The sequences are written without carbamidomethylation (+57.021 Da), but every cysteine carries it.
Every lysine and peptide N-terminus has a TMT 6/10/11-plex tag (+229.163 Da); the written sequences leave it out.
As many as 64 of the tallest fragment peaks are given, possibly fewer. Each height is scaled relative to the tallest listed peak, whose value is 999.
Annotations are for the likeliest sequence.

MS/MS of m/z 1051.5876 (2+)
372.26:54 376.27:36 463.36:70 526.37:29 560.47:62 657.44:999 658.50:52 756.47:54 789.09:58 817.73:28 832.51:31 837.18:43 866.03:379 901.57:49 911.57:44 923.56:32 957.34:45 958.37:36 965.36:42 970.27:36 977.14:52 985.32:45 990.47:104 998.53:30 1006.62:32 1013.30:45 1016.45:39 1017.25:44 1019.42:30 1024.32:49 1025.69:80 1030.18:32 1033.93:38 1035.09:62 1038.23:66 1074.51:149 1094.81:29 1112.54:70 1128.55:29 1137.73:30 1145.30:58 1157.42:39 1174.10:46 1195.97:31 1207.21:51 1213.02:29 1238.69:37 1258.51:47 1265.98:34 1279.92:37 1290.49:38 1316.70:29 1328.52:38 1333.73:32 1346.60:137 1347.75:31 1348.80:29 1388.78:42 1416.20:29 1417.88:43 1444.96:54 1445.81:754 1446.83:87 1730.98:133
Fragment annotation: 372.26 -> b2 | 376.27 -> y1 | 463.36 -> y2 | 526.37 -> b4 | 560.47 -> y3 | 657.44 -> y4 | 658.50 -> y4 M+1 | 756.47 -> y5 | 789.09 -> y13++ | 866.03 -> y15++ | 901.57 -> y16++ | 990.47 -> y7 | 1112.54 -> b10 | 1137.73 -> y8 | 1238.69 -> y9 | 1346.60 -> b12 | 1347.75 -> b12 M+1 | 1417.88 -> a13 | 1445.81 -> b13 | 1446.83 -> b13 M+1 | 1730.98 -> y15
Suggested sequence: AAPGPGPSTFSFVPPSK
ID confidence: 99%
Other possibilities: -
Error: -0.3 ppm | Backbone bonds with an ion: 11 of 16 | Species: Homo sapiens | Observed mass: 2101.161 Da | Stretches of unproven order: P3-G4, P5-S8, S11-F12

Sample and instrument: The sample under study is from Homo sapiens. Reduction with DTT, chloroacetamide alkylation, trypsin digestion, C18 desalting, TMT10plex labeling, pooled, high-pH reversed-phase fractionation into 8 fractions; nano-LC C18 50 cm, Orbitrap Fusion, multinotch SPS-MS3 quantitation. Proteins were proteolysed with trypsin. Instrument and fragmentation method: Orbitrap Fusion, CID. The fragment scans are low resolution (about ±0.5 m/z).